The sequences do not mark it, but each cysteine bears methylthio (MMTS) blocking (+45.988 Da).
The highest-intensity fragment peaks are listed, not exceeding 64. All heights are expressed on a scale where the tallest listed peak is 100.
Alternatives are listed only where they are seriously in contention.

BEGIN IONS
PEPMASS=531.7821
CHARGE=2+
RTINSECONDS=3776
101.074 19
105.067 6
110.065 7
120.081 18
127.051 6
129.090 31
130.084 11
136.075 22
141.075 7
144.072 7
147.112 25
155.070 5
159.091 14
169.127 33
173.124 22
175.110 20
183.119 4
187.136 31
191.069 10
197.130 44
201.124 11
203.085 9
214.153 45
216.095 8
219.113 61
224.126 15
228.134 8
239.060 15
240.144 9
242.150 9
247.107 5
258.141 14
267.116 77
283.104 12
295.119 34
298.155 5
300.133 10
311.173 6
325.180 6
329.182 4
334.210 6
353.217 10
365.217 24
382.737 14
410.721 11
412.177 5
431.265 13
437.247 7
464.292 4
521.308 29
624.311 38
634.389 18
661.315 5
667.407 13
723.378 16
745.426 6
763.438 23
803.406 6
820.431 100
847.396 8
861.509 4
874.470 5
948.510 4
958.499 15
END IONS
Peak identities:
  147.112 y1 +K
  365.217 y3 +AF
  464.292 y4 +V
  521.308 y5 +G
  634.389 y6 +L
  763.438 y7 +E
  948.510 y9 +GQ
  300.133 b3 +NGQ
  130.084 y1-17
  745.426 y7-18
  874.470 y8-17
  437.247 y8-18^2
  283.104 b3-17
  120.081 F immonium
Best hit: NGQELGVAFK, 0.99
Modified residues: none | Elemental formula: C47H75N13O15 | Calculated monoisotopic mass: 1061.5506 Da | Error: -0.9 ppm | Share of listed intensity explained: 18% | Bond coverage: 7 of 9 | Source protein: Heterogeneous nuclear ribonucleoprotein U (HNRNPU, A0A8V0XYP5) | Protein's organism: Gallus gallus | Measured neutral mass: 1061.550 Da

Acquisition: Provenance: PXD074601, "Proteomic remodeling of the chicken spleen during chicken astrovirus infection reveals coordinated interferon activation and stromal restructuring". Taxon: Gallus gallus. Spleen homogenized in SDS buffer, FASP digestion with trypsin/LysC after TCEP reduction and MMTS alkylation; nanoAcquity UPLC RP-18 160 min gradient, Q Exactive, data-dependent top-12 MS/MS, label-free quantification. Sample conditions: strain: specific-pathogen-free White Leghorn; material: spleen; time: 4 days post-infection. Enzyme used for proteolysis: trypsin. Data were collected on Q Exactive.